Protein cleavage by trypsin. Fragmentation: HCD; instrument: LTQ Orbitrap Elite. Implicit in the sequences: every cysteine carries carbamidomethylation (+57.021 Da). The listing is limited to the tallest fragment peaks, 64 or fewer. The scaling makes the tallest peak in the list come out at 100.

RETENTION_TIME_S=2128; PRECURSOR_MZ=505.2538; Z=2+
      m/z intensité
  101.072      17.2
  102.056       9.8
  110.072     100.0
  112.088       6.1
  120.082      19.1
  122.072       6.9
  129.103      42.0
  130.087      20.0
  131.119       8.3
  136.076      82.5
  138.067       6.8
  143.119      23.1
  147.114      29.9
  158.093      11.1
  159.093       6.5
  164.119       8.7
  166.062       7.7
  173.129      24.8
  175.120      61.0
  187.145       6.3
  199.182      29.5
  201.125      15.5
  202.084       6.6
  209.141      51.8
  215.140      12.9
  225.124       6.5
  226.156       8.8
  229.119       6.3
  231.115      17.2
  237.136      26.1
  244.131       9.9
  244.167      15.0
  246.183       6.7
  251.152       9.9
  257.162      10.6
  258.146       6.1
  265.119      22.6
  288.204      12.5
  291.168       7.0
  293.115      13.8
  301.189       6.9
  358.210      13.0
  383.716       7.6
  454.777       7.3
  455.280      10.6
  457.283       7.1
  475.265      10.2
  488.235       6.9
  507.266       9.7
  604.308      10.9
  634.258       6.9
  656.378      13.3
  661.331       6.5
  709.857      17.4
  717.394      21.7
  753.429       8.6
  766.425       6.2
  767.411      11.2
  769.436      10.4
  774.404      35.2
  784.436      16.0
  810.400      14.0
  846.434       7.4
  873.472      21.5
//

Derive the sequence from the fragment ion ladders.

Precursor m/z = 505.2538, charge = 2+, neutral mass = 1008.493 Da.

y series, C-terminal residue first, counted from water plus a proton (19.018):
y1 175.120: +156.102 = R
y(n) 475.265: +300.145 = a stretch of undetermined residues
y(n) 604.308: +129.043 = E
y(n) 717.394: +113.086 = L/I
y(n) 846.434: +129.040 = E
Step from the last y ion to MH+: 163.07 = Y

What the steps support is YELE[300.145 Da]R; they leave the rest open. Any L could be I.

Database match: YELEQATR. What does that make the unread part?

300.145 Da is QAT, whose residues add up to 300.143.
Total: 1008.488 Da calculated, 1008.493 Da from the precursor.

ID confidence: near certain, 99%
Explained peaks: 136.076 immonium Y, 175.120 y1+, 265.119 a2+, 717.394 y6+, 101.072 immonium Q, 293.115 b2+, 158.093 y1-NH3+, 604.308 y5+, 475.265 y4+, 102.056 immonium E, 846.434 y7+, 112.088 immonium R-NH3